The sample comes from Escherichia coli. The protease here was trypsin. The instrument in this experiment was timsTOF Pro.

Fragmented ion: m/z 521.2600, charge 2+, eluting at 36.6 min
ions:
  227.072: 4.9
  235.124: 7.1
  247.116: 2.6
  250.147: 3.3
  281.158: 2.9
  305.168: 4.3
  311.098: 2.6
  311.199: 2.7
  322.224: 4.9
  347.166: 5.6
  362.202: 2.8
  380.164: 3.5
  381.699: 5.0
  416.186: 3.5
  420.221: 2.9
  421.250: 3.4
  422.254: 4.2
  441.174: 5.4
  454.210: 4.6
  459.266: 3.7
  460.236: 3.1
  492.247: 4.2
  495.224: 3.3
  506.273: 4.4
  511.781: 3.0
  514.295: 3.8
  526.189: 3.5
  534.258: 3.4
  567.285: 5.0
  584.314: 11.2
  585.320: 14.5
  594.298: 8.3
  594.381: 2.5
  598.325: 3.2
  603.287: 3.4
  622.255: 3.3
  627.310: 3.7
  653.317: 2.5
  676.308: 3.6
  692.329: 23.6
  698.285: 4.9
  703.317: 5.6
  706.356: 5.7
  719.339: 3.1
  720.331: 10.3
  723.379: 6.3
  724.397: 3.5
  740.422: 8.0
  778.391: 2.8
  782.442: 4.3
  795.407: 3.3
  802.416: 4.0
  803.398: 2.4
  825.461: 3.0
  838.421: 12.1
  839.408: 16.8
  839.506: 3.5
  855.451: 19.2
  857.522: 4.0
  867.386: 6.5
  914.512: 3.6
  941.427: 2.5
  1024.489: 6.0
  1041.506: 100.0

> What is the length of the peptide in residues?
8 residues.

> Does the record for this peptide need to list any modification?
None.

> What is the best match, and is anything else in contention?
GEDRYVFR
How sure: very strong

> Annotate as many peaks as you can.
y5-NH3(2+) (362.202), y3 (421.250), b4-NH3 (441.174), y4-NH3 (567.285), y4 (584.314), a6 (692.329), b6-NH3 (703.317), b6 (720.331), y5-NH3 (723.379), y5 (740.422), y6-NH3 (838.421), y6 (855.451), b7 (867.386), precursor (1041.506)

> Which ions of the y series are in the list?
y3, y4, y5 and y6.

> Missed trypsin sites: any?
Uncut after R4; total 1.

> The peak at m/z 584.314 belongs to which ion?
The identity of the m/z 584.314 peak is y4: the last 4 residues (YVFR), charge 1+.

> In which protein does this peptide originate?
Uncharacterized protein YdeI (ydeI, P31130), residues 75 to 82.